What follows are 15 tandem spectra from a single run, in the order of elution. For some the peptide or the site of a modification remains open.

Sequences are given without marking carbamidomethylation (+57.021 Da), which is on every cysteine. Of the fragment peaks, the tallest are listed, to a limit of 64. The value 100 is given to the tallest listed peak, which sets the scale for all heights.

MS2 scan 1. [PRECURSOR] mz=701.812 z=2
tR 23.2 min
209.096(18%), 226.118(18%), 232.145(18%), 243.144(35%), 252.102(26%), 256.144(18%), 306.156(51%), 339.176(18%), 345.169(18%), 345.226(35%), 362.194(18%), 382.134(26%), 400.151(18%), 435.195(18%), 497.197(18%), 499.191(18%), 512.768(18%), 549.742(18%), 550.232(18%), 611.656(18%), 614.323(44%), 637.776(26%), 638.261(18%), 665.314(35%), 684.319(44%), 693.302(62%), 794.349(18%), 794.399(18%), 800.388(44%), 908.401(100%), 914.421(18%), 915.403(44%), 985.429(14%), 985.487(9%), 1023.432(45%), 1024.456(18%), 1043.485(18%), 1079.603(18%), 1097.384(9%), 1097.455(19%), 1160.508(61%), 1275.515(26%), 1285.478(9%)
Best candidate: KNHDNEVMEMR
Match confidence: 99%
Runners-up: n/a
Bonds covered: 8 of 10
Residues whose order the peaks leave open: V7-M8, M10-R11
Interpreted peaks: y2 (306.156), y3 (435.195), y5 (665.314), y6 (794.349), y7 (908.401), y8 (1023.432), y10++ (637.776), b2 (243.144), b9 (1097.455), b2-NH3 (226.118), b3-H2O (362.194), prec-NH3++ (693.302)

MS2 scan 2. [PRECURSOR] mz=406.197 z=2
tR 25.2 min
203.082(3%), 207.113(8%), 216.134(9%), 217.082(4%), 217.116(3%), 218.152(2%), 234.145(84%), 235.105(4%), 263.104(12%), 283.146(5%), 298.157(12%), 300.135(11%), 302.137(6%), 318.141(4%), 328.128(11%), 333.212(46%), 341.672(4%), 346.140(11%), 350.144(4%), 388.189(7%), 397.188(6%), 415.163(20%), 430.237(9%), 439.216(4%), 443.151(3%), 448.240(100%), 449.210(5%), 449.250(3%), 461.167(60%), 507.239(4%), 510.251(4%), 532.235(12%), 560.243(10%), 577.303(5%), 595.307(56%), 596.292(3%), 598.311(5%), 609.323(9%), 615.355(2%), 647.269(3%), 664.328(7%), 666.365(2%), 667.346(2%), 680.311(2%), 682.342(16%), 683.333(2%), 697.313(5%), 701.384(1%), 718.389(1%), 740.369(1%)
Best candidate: ESFDVSK
Match confidence: 99%
Runners-up: n/a
Bonds covered: 5 of 6
Residues whose order the peaks leave open: S6-K7
Interpreted peaks: y2 (234.145), y3 (333.212), y4 (448.240), y5 (595.307), y5++ (298.157), y6 (682.342), y6++ (341.672), b2 (217.082), y2-H2O (216.134), y2-NH3 (217.116), y4-H2O (430.237), y5-H2O (577.303), y6-H2O (664.328), b3-H2O (346.140), b4-H2O (461.167), b5-H2O (560.243), b6-H2O (647.269), prec-H2O++ (397.188), internal-SF-CO (207.113), internal-SF (235.105), internal-FD (263.104), internal-DVS (302.137)

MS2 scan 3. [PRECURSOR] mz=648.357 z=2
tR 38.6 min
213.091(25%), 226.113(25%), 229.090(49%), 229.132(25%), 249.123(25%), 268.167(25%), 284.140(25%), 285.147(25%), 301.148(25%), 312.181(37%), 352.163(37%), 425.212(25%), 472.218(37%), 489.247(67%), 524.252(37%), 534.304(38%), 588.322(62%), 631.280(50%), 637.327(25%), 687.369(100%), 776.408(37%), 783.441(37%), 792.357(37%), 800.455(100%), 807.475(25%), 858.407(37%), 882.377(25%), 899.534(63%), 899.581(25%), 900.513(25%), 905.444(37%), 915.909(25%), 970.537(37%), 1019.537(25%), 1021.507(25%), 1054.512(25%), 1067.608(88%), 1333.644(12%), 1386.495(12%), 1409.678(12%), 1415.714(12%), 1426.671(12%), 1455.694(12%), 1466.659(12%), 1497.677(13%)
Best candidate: NNPAVLVVGNNGK
Match confidence: 90%
Runners-up: n/a
Bonds covered: 5 of 12
Residues whose order the peaks leave open: P3-A4, G9-K13
Interpreted peaks: y5 (489.247), y7 (687.369), y8 (800.455), y9 (899.534), y11 (1067.608), y11++ (534.304), b2 (229.090), b8 (807.475), y3-NH3 (301.148), y5-NH3 (472.218), y8-NH3 (783.441)

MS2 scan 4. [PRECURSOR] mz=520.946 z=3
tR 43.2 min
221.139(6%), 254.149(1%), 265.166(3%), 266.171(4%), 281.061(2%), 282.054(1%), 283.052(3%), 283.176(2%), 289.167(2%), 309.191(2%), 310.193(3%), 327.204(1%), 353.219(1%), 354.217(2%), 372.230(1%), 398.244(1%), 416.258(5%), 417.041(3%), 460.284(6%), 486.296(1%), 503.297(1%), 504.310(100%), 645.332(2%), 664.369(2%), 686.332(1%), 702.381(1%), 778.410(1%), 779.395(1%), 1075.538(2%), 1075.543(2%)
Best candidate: GTITITAEEIKDNR
Match confidence: 60%
Runners-up: other (40%)
Interpreted peaks: y2 (289.167), y9 (1075.538), y11++ (645.332), b5 (486.296), b3-H2O (254.149)

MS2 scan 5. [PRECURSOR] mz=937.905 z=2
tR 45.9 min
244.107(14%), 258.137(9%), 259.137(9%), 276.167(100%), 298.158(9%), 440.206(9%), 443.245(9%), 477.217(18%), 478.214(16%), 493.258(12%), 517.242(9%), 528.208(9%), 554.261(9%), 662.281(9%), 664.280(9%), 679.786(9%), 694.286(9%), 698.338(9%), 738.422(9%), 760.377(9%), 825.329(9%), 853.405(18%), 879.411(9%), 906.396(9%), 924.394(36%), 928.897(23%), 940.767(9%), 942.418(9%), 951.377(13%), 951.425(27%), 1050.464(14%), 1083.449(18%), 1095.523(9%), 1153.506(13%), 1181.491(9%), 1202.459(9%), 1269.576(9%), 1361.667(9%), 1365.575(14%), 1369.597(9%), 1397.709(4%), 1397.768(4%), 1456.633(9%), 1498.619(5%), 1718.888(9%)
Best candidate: GWASDRYDVMSESDTR
Match confidence: 90%
Runners-up: n/a
Bonds covered: 7 of 15
Protein: S-(hydroxymethyl)glutathione dehydrogenase (LOC110497793, A0A8C7RE22)
Residues whose order the peaks leave open: G1-W2, A3-D5, R6-D8, S11-E12, S13-D14, T15-R16
Interpreted peaks: y2 (276.167), y4 (478.214), y6 (694.286), y7 (825.329), y8 (924.394), y11++ (679.786), b2 (244.107), b8 (951.377), b9 (1050.464), b10 (1181.491), y2-NH3 (259.137), y8-H2O (906.396), prec-H2O++ (928.897)

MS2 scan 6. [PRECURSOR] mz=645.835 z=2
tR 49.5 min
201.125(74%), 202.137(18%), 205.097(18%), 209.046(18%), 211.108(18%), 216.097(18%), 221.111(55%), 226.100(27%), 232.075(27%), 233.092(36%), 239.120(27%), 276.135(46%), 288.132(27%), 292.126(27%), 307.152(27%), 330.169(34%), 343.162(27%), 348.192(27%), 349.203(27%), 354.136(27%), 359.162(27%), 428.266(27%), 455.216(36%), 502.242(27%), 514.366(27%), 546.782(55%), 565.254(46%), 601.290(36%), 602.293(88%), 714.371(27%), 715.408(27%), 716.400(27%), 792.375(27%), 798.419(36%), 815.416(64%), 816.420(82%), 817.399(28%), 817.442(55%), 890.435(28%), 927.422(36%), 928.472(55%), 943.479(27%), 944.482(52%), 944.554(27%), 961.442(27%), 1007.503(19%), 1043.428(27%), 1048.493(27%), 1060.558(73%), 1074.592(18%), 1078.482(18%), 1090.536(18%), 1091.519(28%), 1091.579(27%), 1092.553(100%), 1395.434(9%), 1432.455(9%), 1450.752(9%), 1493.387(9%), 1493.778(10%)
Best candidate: SLFQTISEHTK
Match confidence: 90%
Runners-up: n/a
Bonds covered: 5 of 10
Residues whose order the peaks leave open: S1-L2, S7-K11
Interpreted peaks: y5 (601.290), y6 (714.371), y7 (815.416), y8 (943.479), y9 (1090.536), b2 (201.125), b3 (348.192)

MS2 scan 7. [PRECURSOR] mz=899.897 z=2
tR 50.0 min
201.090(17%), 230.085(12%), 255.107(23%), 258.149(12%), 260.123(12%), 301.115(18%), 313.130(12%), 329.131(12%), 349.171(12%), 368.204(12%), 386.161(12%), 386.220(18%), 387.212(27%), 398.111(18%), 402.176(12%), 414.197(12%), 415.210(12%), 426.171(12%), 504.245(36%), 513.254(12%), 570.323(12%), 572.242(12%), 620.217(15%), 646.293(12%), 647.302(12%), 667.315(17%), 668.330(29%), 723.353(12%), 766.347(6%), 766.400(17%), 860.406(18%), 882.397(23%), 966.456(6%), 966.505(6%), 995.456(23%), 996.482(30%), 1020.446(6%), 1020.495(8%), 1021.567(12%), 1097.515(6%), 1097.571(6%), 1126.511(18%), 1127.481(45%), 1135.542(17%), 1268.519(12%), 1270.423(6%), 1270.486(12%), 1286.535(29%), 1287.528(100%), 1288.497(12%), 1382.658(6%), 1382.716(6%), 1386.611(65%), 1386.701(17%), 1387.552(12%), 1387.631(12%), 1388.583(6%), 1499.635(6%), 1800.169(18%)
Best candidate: AGDGIVCMNDVYGGTNR
Match confidence: 90%
Runners-up: n/a
Bonds covered: 7 of 16
Residues whose order the peaks leave open: A1-G4, N9-V11, G13-R17
Interpreted peaks: y5 (504.245), y6 (667.315), y9 (995.456), y10 (1126.511), y11 (1286.535), b4 (301.115), b5 (414.197), y11-H2O (1268.519)

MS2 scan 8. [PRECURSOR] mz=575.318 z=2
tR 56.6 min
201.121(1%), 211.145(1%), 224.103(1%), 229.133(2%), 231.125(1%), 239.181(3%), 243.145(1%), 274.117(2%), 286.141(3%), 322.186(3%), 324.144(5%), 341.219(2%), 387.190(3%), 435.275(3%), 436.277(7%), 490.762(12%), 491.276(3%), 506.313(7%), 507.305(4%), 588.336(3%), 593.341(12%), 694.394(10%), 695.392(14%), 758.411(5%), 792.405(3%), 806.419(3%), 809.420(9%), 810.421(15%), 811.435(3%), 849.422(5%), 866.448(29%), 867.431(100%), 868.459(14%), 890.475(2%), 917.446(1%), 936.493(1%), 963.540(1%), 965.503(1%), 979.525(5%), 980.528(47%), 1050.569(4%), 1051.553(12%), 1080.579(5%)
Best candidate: VALGDTSAIFR
Match confidence: 99%
Runners-up: n/a
Bonds covered: 9 of 10
Residues whose order the peaks leave open: F10-R11
Interpreted peaks: y2 (322.186), y3 (435.275), y4 (506.313), y5 (593.341), y6 (694.394), y7 (809.420), y8 (866.448), y9 (979.525), y10 (1050.569), b4 (341.219), y7-NH3 (792.405), y8-NH3 (849.422), internal-LGD (286.141), internal-LGDT (387.190)

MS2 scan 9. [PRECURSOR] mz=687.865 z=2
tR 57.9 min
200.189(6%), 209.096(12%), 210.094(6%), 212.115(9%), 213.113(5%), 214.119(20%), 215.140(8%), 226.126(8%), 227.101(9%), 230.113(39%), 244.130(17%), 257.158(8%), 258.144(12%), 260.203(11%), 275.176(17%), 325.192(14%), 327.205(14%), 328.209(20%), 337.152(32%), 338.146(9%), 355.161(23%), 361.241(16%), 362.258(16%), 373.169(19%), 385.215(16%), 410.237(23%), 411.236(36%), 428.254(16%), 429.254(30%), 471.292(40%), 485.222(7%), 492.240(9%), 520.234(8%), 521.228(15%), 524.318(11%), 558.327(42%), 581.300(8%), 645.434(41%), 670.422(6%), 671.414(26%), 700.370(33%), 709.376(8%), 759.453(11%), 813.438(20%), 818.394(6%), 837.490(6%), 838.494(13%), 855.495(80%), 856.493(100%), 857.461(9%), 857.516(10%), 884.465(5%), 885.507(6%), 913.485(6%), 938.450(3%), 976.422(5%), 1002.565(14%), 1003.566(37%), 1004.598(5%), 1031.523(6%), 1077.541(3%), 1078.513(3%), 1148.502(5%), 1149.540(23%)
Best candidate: (ac)-TTQFPSLSPVQK
Match confidence: 99%
Runners-up: n/a
Bonds covered: 6 of 11
Residues whose order the peaks leave open: T1-Q3, P5-S6, P9-V10, Q11-K12
Interpreted peaks: y2 (275.176), y4 (471.292), y5 (558.327), y6 (671.414), y8 (855.495), y8++ (428.254), y9 (1002.565), b3 (373.169), b4 (520.234), y2-NH3 (258.144), y6-H2O++ (327.205), y8-H2O (837.490), b2-H2O (227.101), b3-H2O (355.161)

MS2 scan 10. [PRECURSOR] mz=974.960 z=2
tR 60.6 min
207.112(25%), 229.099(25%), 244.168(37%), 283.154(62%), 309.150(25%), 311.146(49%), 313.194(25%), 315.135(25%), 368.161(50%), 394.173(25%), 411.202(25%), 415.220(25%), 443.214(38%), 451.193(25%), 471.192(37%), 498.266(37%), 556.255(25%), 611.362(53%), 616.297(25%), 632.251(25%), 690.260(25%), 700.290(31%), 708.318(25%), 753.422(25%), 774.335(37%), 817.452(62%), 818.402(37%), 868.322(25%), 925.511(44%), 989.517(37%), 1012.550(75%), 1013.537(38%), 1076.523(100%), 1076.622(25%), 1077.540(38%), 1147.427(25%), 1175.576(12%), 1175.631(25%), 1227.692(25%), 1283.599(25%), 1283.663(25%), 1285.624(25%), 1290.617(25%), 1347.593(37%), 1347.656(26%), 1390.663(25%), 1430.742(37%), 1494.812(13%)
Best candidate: YFGSFGDVSTAAAIM(ox)GNPK
Match confidence: 90%
Runners-up: n/a
Bonds covered: 7 of 18
Residues whose order the peaks leave open: Y1-G3, S4-F5, T10-N17, P18-K19
Interpreted peaks: y2 (244.168), y10 (989.517), y11 (1076.523), y12 (1175.631), y13 (1290.617), y14 (1347.656), b3 (368.161), y5-CH4SO (498.266), y8-CH4SO (753.422), y10-CH4SO (925.511), y11-CH4SO (1012.550), y14-CH4SO (1283.663)

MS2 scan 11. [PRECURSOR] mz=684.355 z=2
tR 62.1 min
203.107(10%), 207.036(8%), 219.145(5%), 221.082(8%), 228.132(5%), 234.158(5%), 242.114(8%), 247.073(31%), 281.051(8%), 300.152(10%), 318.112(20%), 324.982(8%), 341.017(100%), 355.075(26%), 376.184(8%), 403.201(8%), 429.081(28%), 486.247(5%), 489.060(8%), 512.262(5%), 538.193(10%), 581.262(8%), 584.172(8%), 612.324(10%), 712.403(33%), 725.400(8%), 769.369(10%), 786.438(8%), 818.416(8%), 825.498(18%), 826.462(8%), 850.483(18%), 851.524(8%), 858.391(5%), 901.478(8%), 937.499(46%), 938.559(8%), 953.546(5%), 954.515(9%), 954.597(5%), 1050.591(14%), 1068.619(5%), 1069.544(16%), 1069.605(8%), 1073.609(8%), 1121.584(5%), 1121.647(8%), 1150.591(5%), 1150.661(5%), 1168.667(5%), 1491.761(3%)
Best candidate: MDAISTINYIAR
Match confidence: 90%
Runners-up: n/a
Bonds covered: 4 of 11
Residues whose order the peaks leave open: M1-D2, T6-R12
Interpreted peaks: y7 (850.483), y8 (937.499), y9 (1050.591), y10 (1121.647), b2 (247.073), b3 (318.112), internal-DAI (300.152)

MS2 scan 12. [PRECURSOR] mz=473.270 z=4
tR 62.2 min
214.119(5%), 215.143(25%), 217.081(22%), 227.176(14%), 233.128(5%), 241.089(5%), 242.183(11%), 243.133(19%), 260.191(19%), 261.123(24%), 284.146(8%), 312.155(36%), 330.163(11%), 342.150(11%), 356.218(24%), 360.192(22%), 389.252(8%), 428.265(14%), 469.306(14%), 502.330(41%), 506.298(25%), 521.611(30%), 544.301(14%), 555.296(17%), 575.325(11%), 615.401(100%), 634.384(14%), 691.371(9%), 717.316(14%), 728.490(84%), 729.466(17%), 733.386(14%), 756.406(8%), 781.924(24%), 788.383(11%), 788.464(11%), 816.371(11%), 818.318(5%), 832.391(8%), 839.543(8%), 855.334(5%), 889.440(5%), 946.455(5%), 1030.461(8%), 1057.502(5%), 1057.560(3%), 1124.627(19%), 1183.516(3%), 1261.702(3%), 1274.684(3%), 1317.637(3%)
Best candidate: LLTPGFHYDVLKPYVK
Match confidence: 90%
Runners-up: n/a
Bonds covered: 7 of 15
Residues whose order the peaks leave open: G5-F6, Y8-L11, P13-K16
Interpreted peaks: y4 (506.298), y5 (634.384), y9 (1124.627), y10 (1261.702), y12++ (733.386), y13++ (781.924), y13+++ (521.611), y14+++ (555.296), b2 (227.176)

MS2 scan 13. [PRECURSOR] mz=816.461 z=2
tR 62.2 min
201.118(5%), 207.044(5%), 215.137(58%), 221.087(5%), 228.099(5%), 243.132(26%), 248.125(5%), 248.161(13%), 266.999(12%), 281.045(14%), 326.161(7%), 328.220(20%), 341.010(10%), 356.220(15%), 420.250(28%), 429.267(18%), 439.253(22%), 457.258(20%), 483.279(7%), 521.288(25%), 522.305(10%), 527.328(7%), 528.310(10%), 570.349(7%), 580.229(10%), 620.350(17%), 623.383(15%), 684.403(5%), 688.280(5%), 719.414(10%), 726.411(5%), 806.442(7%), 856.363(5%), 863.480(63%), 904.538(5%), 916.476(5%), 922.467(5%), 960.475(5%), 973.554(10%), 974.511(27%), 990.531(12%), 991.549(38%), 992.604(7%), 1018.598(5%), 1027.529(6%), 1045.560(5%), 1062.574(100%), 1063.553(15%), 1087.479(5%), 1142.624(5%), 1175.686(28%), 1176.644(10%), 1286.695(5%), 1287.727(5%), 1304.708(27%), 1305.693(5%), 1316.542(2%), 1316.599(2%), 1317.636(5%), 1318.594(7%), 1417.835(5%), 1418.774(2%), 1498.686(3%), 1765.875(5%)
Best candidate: TLLELAQGSVVTTATK
Match confidence: 99%
Runners-up: n/a
Bonds covered: 10 of 15
Protein: Transforming growth factor-beta-induced protein ig-h3 (tgfbi, A0A8K9WX74)
Residues whose order the peaks leave open: T1-L2, G8-V10, T13-A14, T15-K16
Interpreted peaks: y2 (248.161), y4 (420.250), y5 (521.288), y6 (620.350), y9 (863.480), y10 (991.549), y11 (1062.574), y12 (1175.686), y13 (1304.708), b2 (215.137), b3 (328.220), b4 (457.258), b5 (570.349), y10-NH3 (974.511), y11-NH3 (1045.560), y13-H2O (1286.695), b4-H2O (439.253), b6-H2O (623.383), a4 (429.267), internal-LE (243.132)

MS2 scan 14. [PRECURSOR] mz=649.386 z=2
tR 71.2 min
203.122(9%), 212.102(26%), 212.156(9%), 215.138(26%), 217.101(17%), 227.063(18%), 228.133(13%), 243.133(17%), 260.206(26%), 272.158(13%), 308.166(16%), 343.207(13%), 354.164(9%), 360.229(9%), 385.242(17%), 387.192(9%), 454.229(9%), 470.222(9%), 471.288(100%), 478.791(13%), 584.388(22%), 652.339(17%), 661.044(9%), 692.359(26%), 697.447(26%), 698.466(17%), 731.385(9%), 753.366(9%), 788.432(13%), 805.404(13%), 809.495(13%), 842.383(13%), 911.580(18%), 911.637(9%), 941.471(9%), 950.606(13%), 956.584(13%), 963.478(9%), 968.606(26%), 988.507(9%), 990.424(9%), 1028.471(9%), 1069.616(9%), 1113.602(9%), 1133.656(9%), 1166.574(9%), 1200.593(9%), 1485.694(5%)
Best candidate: TDIGTLLIPNIK
Match confidence: 90%
Runners-up: n/a
Bonds covered: 5 of 11
Residues whose order the peaks leave open: T1-I3, T5-L6, P9-K12
Interpreted peaks: y4 (471.288), y5 (584.388), y6 (697.447), y8 (911.580), y9 (968.606), b4 (387.192), y9-H2O (950.606), b5-H2O (470.222), b11-H2O (1133.656), internal-IGT (272.158), internal-IGTL (385.242)

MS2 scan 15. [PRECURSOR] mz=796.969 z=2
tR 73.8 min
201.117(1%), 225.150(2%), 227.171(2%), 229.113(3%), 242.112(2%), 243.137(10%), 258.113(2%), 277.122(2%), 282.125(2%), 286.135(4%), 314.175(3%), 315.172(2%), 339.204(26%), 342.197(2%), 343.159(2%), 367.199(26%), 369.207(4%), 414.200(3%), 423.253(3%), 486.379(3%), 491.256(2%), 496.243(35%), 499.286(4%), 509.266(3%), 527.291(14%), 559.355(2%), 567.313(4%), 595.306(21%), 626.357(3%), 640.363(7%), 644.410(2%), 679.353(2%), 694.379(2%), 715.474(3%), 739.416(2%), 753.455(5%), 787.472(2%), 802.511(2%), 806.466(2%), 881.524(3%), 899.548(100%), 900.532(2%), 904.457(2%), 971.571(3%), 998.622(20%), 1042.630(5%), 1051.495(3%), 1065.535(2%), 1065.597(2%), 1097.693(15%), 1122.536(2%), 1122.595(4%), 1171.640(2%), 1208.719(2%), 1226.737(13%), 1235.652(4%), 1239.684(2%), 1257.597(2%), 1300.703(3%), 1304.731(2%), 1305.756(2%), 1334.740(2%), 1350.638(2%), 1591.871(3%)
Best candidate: (pyro)-QAAIEVVPSASALIIK
Match confidence: 90%
Runners-up: n/a
Bonds covered: 6 of 15
Residues whose order the peaks leave open: Q1-I4, A10-K16
Interpreted peaks: y7 (715.474), y8 (802.511), y9 (899.548), y10 (998.622), y11 (1097.693), y12 (1226.737), b4 (367.199), b5 (496.243), b6 (595.306), b7 (694.379), y12-H2O (1208.719), a4 (339.204), a6 (567.313), internal-PSASA (414.200)

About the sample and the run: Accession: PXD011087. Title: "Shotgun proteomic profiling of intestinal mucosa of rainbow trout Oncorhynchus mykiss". Source organism: Oncorhynchus mykiss. The proteins had been digested by trypsin. Instrument: TripleTOF 5600.